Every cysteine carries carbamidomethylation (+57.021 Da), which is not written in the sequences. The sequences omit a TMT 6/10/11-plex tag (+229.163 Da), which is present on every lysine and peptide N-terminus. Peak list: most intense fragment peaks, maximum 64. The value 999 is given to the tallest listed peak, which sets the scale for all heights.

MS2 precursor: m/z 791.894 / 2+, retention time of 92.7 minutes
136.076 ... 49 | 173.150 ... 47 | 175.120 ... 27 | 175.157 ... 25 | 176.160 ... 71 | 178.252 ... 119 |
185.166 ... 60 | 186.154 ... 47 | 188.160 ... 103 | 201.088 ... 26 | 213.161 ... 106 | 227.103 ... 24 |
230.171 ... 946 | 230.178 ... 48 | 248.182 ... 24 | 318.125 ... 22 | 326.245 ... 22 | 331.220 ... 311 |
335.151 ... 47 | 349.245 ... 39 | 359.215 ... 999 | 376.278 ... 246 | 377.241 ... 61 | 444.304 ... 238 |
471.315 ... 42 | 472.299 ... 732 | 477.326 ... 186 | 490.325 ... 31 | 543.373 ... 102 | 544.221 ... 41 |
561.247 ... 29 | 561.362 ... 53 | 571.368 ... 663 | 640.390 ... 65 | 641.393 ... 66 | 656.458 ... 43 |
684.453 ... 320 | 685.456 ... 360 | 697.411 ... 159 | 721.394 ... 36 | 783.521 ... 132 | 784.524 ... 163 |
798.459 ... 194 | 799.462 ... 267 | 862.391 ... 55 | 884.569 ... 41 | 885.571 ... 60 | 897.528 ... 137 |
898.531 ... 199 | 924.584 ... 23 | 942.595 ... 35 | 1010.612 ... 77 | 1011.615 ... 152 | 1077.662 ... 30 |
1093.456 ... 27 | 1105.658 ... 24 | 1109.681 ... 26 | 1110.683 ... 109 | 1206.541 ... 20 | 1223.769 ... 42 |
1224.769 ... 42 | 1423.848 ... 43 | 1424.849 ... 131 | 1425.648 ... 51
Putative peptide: FLACPGFPECR
Match confidence: probable, 90%
Theoretical neutral mass: 1581.7635 Da
Bond coverage: 7 of 10
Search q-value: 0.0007
Taxon: Desulfitobacterium hafniense
Neutral mass: 1581.773 Da
Annotated peaks:
mz,ion
175.120,y(1)
230.171,whole tag
318.125,y(2)-NH3
335.151,y(2)
349.245,a(1)
377.241,b(1)
490.325,b(2)
544.221,y(4)-NH3
561.247,y(4)
561.362,b(3)
721.394,b(4)
862.391,y(7)
1093.456,y(9)
1206.541,y(10)

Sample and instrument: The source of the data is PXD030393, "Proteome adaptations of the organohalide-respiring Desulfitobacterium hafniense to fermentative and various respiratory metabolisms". Species: Desulfitobacterium hafniense DCB-2. The sample: strain: DCB-2; material: cells; extract: OFF-Gel peptide fraction; fraction: 07. Enzyme used for proteolysis: trypsin. Tandem mass spectra were obtained on Orbitrap Fusion Lumos by means of HCD fragmentation.